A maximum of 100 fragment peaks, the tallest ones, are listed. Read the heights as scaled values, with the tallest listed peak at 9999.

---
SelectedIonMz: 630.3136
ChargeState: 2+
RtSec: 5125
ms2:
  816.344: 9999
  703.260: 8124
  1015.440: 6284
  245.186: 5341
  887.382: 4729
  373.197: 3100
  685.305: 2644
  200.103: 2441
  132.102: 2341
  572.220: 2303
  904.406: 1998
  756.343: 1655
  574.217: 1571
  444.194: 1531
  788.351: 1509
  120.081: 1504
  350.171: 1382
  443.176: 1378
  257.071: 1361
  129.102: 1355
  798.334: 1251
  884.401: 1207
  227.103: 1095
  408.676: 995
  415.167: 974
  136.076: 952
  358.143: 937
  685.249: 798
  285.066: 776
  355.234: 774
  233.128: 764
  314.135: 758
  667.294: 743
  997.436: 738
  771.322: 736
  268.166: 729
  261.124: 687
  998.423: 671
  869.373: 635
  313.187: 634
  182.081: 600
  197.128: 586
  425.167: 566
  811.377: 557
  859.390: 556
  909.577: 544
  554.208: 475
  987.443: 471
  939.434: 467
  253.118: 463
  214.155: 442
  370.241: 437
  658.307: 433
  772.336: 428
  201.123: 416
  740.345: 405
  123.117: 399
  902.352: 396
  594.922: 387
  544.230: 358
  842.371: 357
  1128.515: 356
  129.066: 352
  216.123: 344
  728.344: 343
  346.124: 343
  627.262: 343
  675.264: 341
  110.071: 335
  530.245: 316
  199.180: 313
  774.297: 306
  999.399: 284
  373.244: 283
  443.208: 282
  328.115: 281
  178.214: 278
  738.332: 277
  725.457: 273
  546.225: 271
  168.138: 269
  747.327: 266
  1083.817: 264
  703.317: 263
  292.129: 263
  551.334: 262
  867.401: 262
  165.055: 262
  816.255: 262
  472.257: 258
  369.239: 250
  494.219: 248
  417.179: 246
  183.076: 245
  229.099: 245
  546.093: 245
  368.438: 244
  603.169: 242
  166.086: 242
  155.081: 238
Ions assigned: [(132.102, "y1"), (200.103, "internal-AQ"), (227.103, "internal-PE"), (229.099, "b2"), (245.186, "y2"), (313.187, "internal-IAQ"), (314.135, "internal-PES"), (328.115, "internal-ESE-H2O"), (346.124, "internal-ESE"), (355.234, "y3-H2O"), (358.143, "b3"), (373.244, "y3"), (443.176, "internal-PESE"), (546.225, "a5"), (572.220, "internal-PESEE"), (574.217, "b5"), (675.264, "a6"), (685.249, "b6-H2O"), (685.305, "internal-PESEEI"), (703.260, "b6"), (788.351, "a7"), (798.334, "b7-H2O"), (816.344, "b7"), (859.390, "a8"), (869.373, "b8-H2O"), (887.382, "b8"), (987.443, "a9"), (997.436, "b9-H2O"), (1015.440, "b9"), (1128.515, "b10")]
Top hit: MPESEEIAQLL (0.95)
Modifications: none; Chemical formula: C54H90N12O20S; Theoretical neutral mass: 1258.6115 Da; Intensity explained: 59%; Bond coverage: 8 of 10; Protein's organism: Homo sapiens; Order not fixed by the main ion series: M1-P2, S4-E5

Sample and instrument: The biological source of the sample is Homo sapiens. Sample details: extract: HLA-I bound peptides (immunoprecipitation). No digest: the peptides were measured without adding a protease. Data were collected with HCD fragmentation on Orbitrap Fusion Lumos.